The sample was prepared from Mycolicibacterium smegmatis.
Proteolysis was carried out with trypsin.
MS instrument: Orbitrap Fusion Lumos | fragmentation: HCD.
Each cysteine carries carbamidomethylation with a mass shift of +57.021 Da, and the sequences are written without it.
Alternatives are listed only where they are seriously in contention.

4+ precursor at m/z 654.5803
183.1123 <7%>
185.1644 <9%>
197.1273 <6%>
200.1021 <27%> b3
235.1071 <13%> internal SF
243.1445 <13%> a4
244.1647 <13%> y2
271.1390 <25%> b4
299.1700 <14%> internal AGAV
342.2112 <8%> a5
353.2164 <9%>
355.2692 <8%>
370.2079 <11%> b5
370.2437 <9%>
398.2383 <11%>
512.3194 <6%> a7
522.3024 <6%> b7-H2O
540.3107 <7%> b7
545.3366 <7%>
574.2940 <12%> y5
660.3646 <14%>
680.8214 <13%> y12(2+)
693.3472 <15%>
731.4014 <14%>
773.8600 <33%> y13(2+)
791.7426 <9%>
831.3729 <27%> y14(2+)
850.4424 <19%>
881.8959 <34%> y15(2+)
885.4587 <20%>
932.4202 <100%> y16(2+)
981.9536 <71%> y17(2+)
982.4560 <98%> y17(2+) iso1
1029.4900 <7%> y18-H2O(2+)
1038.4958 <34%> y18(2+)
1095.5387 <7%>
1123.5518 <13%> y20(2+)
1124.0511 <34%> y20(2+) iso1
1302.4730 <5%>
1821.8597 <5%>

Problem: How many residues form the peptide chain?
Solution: The peptide is 25 residues long.

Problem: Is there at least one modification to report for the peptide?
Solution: No, nothing to report.

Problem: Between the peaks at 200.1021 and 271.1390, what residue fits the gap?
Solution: With a residue mass of 71.0371, alanine (A) matches the gap of 71.0369.

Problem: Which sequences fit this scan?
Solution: AAGAVGLIVTTDWSFSHGRDWGSPK
Probability: 0.99
Other candidates: -